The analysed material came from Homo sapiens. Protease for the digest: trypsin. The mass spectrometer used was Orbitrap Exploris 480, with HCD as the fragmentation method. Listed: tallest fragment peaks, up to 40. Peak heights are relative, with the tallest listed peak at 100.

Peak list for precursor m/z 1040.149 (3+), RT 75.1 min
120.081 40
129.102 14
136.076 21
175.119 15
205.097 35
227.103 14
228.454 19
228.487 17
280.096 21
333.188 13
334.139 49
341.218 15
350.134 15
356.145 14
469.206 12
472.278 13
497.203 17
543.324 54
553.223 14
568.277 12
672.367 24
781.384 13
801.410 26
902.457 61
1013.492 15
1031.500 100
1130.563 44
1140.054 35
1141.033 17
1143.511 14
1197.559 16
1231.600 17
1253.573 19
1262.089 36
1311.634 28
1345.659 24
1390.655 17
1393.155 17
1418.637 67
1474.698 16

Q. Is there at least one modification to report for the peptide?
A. No, none to report.

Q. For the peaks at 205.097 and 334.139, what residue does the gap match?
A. The gap amounts to 129.042; the matching residue is glutamate (E) at residue mass 129.043.

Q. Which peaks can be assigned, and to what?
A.
175.119: y1 +R
333.188: y3 +SA
543.324: y5 +PL
672.367: y6 +E
801.410: y7 +E
902.457: y8 +T
1031.500: y9 +E
1130.563: y10 +V
1345.659: y12 +NT
1474.698: y13 +E
1140.054: y19²⁺
1197.559: y20²⁺ +D
1262.089: y21²⁺ +E
1393.155: y23²⁺ +YV
205.097: b2 +FG
334.139: b3 +E
497.203: b4 +Y
1143.511: b9
1418.637: b11 +FQ
1013.492: y9-H2O
1253.573: y21-NH3²⁺
469.206: a4
227.103: int. PE
350.134: int. GEY
356.145: int. PEE
120.081: F immonium
136.076: Y immonium

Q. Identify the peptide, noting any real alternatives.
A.
  FGEYVEDFRFQPEENTVETEEPLSAR (confidence 0.99)

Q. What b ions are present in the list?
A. b2, b3, b4, b9 and b11.

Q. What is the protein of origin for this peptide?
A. GRAM domain-containing protein 4 (GRAMD4, Q6IC98), residues 174 to 199.